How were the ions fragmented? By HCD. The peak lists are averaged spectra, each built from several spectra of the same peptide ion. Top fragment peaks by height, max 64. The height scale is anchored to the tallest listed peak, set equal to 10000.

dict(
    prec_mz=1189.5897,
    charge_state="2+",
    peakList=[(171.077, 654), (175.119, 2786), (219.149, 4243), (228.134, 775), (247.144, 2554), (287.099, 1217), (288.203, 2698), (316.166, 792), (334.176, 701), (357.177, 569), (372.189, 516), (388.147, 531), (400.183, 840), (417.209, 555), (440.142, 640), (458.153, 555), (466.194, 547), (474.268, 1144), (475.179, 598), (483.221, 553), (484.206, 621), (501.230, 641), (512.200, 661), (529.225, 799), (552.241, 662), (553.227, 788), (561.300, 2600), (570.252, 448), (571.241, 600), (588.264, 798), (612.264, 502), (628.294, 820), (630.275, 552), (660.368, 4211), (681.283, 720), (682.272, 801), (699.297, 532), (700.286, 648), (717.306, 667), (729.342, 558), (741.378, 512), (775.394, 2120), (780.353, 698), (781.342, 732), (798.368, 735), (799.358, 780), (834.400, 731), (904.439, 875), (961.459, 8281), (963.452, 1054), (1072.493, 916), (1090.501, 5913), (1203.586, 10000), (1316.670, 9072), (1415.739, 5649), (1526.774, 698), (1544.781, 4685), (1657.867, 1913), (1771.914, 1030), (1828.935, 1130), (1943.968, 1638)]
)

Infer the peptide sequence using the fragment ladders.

The precursor's neutral mass is 2377.165 Da, given m/z 1189.5897 and charge 2+.

With water plus a proton (19.018) as the starting point, the y ladder from the C-terminus reads:
y1 175.119: +156.101 = R
y2 288.203: +113.084 = L/I
y ion 474.268: +186.065 = possibly W, or A + D, or E + G (order not shown)
y ion 561.300: +87.032 = S
y ion 660.368: +99.068 = V
y ion 775.394: +115.026 = D
y ion 904.439: +129.045 = E
y ion 961.459: +57.020 = G
y ion 1090.501: +129.042 = E
y ion 1203.586: +113.085 = L/I
y ion 1316.670: +113.084 = L/I
y ion 1415.739: +99.069 = V
y ion 1544.781: +129.042 = E
y ion 1657.867: +113.086 = L/I
y ion 1771.914: +114.047 = N
y ion 1828.935: +57.021 = G
y ion 1943.968: +115.033 = perhaps D
Subtract the last y ion from the whole peptide (MH+): 434.20 = residues not identified by this step

The b series goes from the N-terminus, and its starting value is a proton (1.007):
b2 247.144: +246.137 = possibly F + V (order not shown)
b3 334.176: +87.032 = S
b ion 834.400: +500.224 = residues not identified by this step
b ion 963.452: +129.052 = E

The complement of y 1943.968 lies 101.04 from b 334.176: T

Combined: <gap 246.137>ST<gap 115.033>GNLEVLLEGEDVS<gap 186.065>LR. These steps give only the mass of each gap. L stands for leucine or isoleucine, which have the same mass.

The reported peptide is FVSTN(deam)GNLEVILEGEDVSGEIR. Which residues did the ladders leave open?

The gap of 246.137 is FV, calculated 246.137.
The gap of 115.033 is N(deam), calculated 115.027.
The gap of 186.065 is GE, calculated 186.064.
Whole peptide: calculated 2377.165 Da, measured 2377.165.

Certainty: 98%
Labelled peaks: y1 at 175.119; a2 at 219.149; int NL at 228.134; b2 at 247.144; int N(deam)GN at 287.099; y2 at 288.203; b3-H2O at 316.166; b3 at 334.176; int NLE at 357.177; int TN(deam)GN at 388.147; int N(deam)GNL at 400.183; y4 at 474.268; y5 at 561.300; y6 at 660.368; y7 at 775.394; b8 at 834.400; y8 at 904.439; y9 at 961.459; b9 at 963.452; y10-H2O at 1072.493; y10 at 1090.501; y11 at 1203.586; y12 at 1316.670; y13 at 1415.739; y14-H2O at 1526.774; y14 at 1544.781; y15 at 1657.867; y16 at 1771.914; y17 at 1828.935; y18 at 1943.968